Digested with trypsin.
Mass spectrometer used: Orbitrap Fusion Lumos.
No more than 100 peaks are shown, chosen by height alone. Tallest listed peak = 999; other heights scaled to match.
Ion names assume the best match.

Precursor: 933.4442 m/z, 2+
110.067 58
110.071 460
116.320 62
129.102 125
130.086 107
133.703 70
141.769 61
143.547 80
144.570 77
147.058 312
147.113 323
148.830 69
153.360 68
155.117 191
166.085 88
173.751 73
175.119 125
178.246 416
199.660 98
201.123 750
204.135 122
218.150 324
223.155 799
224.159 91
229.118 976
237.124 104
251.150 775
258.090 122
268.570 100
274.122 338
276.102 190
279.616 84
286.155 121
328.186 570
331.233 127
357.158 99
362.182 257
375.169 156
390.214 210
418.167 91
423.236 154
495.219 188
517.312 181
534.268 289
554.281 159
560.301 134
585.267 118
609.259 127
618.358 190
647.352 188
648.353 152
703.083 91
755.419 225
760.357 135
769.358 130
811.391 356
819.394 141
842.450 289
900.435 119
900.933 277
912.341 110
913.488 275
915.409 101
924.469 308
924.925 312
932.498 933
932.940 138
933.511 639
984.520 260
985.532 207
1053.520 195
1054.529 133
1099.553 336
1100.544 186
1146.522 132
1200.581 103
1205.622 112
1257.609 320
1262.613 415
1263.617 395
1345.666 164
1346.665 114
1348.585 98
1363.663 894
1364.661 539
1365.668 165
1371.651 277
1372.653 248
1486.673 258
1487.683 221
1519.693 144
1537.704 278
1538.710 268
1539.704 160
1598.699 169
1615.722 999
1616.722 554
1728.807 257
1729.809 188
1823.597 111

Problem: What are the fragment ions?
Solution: 110.071 = immonium H; 175.119 = y1; 223.155 = a2; 224.159 = a2 M+1; 251.150 = b2; 362.182 = b3-18; 423.236 = y3; 495.219 = b4; 534.268 = y4-18; 609.259 = b5; 811.391 = y7; 924.469 = y8; 924.925 = prec-17^2; 1053.520 = y9; 1054.529 = y9 M+1; 1200.581 = y10; 1257.609 = y11; 1371.651 = y12; 1372.653 = y12 M+1; 1486.673 = y13; 1487.683 = y13 M+1; 1598.699 = y14-17; 1615.722 = y14; 1616.722 = y14 M+1; 1728.807 = y15; 1729.809 = y15 M+1

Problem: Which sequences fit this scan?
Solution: HLEDNGFEITSAEFTR
Confidence: 0.90

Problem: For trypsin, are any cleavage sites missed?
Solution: No.

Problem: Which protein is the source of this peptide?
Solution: Probable transcriptional regulatory protein CLI71_02675 (CLI71_02675, A0A0H5B4E8), residues 187 to 202; the same sequence is also encoded elsewhere (other genes: 1).

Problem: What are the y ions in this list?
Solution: y1, y3, y7, y8, y9, y10, y11, y12, y13, y14 and y15.

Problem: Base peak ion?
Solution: Assignment for m/z 1615.722: y14, i.e. the last 14 residues (EDNGFEITSAEFTR), charge 1+.